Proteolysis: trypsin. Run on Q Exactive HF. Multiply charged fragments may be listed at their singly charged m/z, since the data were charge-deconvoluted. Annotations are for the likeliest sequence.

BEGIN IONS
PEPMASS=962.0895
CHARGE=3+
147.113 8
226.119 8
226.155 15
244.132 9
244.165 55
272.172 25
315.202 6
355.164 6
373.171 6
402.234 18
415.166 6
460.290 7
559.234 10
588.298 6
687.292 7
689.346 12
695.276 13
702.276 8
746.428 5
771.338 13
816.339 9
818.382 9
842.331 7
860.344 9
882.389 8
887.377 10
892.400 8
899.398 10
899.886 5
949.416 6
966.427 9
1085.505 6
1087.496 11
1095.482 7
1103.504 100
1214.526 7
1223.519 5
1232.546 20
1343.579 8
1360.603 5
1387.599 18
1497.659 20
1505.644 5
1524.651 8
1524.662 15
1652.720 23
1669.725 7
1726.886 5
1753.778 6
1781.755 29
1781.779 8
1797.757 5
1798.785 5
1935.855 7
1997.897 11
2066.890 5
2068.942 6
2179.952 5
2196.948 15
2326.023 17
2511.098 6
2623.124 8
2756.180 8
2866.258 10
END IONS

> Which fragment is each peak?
[(147.113, "y1 +K"), (244.165, "y2 +P"), (315.202, "y3 +A"), (402.234, "y4 +S"), (588.298, "y6 +GE"), (689.346, "y7 +T"), (818.382, "y8 +E"), (949.416, "y9 +M"), (1103.504, "y11 +PG"), (1232.546, "y12 +E"), (1360.603, "y13 +Q"), (1497.659, "y14 +H"), (1669.725, "y16 +GD"), (1797.757, "y18 +GA"), (899.398, "y18^2+"), (1997.897, "y20 +TV"), (2068.942, "y21 +A"), (2326.023, "y24 +GAE"), (2756.180, "y28"), (244.132, "b2 +KD"), (373.171, "b3 +E"), (559.234, "b5 +GE"), (687.292, "b7 +GA"), (816.339, "b8 +E"), (887.377, "b9 +A"), (1087.496, "b11 +TV"), (1387.599, "b15"), (1524.651, "b16 +H"), (1652.720, "b17 +Q"), (1781.755, "b18 +E"), (1935.855, "b20 +PG"), (2066.890, "b21 +M"), (226.155, "y2-H2O"), (1085.505, "y11-H2O"), (1214.526, "y12-H2O"), (1343.579, "y13-NH3"), (2179.952, "y22-H2O"), (226.119, "b2-H2O"), (355.164, "b3-H2O"), (882.389, "b18-H2O^2+"), (2623.124, "b27-H2O"), (415.166, "int(EPGM)")]

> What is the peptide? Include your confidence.
KDEGEGAEATVGAGDHQEPGMETGESAPK (0.99)

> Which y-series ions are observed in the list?
y1, y2, y3, y4, y6, y7, y8, y9, y11, y12, y13, y14, y16, y18, y20, y21, y24 and y28.